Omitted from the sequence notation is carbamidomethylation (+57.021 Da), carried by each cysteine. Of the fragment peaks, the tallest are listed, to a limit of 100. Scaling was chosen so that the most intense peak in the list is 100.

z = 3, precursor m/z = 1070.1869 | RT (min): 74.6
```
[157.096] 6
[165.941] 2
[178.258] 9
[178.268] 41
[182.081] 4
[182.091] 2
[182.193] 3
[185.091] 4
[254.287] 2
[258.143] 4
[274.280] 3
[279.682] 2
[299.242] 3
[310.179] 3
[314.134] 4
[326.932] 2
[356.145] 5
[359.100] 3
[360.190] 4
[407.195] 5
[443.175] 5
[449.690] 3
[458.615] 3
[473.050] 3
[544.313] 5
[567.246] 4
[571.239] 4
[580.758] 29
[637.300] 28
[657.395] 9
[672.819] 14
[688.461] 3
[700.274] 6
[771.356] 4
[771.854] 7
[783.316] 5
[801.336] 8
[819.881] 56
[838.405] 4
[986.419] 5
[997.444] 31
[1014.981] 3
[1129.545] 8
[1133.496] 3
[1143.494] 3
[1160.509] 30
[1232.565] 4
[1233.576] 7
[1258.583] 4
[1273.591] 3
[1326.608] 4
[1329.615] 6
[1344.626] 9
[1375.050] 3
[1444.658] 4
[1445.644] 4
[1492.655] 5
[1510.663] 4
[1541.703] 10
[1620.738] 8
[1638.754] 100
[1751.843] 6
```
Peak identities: y3+ (407.195); y7+ (838.405); y10+ (1129.545); y11+ (1258.583); y12+ (1329.615); y13+ (1444.658); y14+ (1541.703); y14++ (771.356); y15+ (1638.754); y15++ (819.881); y16+ (1751.843); b2+ (185.091); b3+ (314.134); b4+ (443.175); b6+ (571.239); b7+ (700.274); b8+ (801.336); b10+ (997.444); b11+ (1160.509); b12+ (1273.591); b13+ (1344.626); y2-H2O+ (258.143); y15-H2O+ (1620.738); b8-H2O+ (783.316); b13-H2O+ (1326.608); a2+ (157.096); internal PEE (356.145); internal PVY (360.190); internal PVYLA (544.313); internal PVYLAL (657.395); y14++ isotope (771.854)
Candidate peptides:
1) SPEEGAETPVYLALLPPDAEGPHGQFVMEK | favoured, 80%
2) PSEEGAETPVYLALLPPDAEGPHGQFVMEK | outside chance, 15%
These differ by one swap of neighbours.
Observed mass: 3207.539 Da

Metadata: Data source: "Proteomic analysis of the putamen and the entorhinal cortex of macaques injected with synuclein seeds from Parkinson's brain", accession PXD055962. The sample: organism: Papio (baboon). Protease for the digest: trypsin. The spectra come from Orbitrap Fusion Lumos, and fragmentation was by HCD.